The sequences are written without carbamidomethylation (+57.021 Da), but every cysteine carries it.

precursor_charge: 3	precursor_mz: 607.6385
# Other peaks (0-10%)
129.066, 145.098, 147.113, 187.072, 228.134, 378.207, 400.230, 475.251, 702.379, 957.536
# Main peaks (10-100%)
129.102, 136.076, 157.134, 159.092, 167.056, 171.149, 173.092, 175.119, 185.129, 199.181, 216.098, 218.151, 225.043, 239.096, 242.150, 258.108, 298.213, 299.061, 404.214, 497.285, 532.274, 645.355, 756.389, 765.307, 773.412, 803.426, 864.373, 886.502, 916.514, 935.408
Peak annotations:
mz,ion
129.07,int GA
129.10,y1-H2O
136.08,immonium Y
145.10,a2
147.11,y1
157.13,int AL-CO
173.09,b2
185.13,int AL
187.07,int GE
218.15,y2
242.15,int LQ
258.11,int EQ
378.21,y8-H2O++
404.21,y4
475.25,y5
532.27,y6
645.36,y7
756.39,y8-NH3
765.31,b7
773.41,y8
864.37,b8
886.50,y9
935.41,b9
957.54,y10
Best match: TAEQDGYVALQLGAGEAK 0.99
Monoisotopic mass: 1819.8952 Da | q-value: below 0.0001 | Source protein: Large ribosomal subunit protein uL3 (rplC, A1B027) | Protein positions: 41-58 | Observed mass: 1819.894 Da | Order taken from the database: T1-A2, E3-Y7, G15-E16

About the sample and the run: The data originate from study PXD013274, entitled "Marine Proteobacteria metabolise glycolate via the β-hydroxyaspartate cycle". The origin of the sample is Paracoccus denitrificans PD1222. Conditions of this sample: strain: PD1222; material: cells; time: mid-exponential phase; extract: SDS lysate, tryptic peptides (SP3). The peptides result from digestion with trypsin. Which instrument? Q Exactive.